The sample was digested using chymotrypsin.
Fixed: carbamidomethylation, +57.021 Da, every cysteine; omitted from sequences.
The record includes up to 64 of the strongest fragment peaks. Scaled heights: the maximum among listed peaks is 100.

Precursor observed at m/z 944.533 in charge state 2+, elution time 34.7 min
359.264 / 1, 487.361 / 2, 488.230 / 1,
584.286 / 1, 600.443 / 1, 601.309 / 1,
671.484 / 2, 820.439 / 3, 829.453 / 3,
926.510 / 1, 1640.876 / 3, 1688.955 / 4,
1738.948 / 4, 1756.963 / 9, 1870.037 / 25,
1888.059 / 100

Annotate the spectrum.
y3 (359.264); y4 (487.361); b4 (488.230); b5-NH3 (584.286); y5 (600.443); b5 (601.309); y6 (671.484); b15-H2O++ (820.439); b15++ (829.453); b15-NH3 (1640.876); y15 (1688.955); b16-H2O (1738.948); b16 (1756.963); parent (1888.059)

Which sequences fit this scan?
QAKCLETGETVAIKKVL (very high)

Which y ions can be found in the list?
y3, y4, y5, y6 and y15.

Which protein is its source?
Shaggy-related protein kinase epsilon (ASK5, Q8VZD5), residues 90 to 106 (not unique: other genes encoding it, 11).

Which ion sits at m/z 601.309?
The annotation at m/z 601.309 is b5, which stands for the first 5 residues (QAKCL), charge 1+.